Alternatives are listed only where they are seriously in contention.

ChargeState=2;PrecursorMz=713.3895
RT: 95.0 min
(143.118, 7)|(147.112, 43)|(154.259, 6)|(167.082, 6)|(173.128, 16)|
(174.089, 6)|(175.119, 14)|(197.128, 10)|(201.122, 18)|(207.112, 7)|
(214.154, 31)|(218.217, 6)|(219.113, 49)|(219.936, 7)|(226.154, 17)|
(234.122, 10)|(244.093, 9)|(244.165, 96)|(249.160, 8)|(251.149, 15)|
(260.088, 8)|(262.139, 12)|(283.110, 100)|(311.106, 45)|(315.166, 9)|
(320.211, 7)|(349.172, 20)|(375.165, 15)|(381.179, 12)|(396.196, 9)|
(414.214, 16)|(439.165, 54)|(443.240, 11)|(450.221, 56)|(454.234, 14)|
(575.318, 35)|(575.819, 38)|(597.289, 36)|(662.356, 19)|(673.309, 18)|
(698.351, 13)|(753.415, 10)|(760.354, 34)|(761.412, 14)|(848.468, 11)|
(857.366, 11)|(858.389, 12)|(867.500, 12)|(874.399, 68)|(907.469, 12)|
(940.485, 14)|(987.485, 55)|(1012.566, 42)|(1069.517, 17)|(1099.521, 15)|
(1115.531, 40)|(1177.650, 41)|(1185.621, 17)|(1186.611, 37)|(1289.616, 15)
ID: YLHGNLLEELPK - 0.99
Modifications: none
Calculated monoisotopic mass: 1424.7664 Da
Precursor error: -1.3 ppm
Share of listed intensity explained: 23%
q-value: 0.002
Observed mass: 1424.764 Da
Fragment annotation:
  244.165 y2
  147.112 y1
  1012.566 y9
  575.819 y10++ 13C
  575.318 y10++
  1069.517 b9
  226.154 y2-H2O
  414.214 b3
  940.485 b8
  249.160 a2
Looks chimeric with: M(+15.99)YQINYFTSDK (2+, m/z 713.32): y2 262.139, b2 311.106, y3 349.172, b3 439.165, y4 450.221, y5 597.289, y6 760.354, y9 1115.531

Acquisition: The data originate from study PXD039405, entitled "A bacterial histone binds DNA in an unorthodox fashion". Experimental condition: organism: Bdellovibrio bacteriovorus; material: cells; extract: whole cell extract; method: Q Exactive, HCD, 120 min gradient. Digestion of the proteins employed trypsin. Tandem mass spectra were obtained by HCD.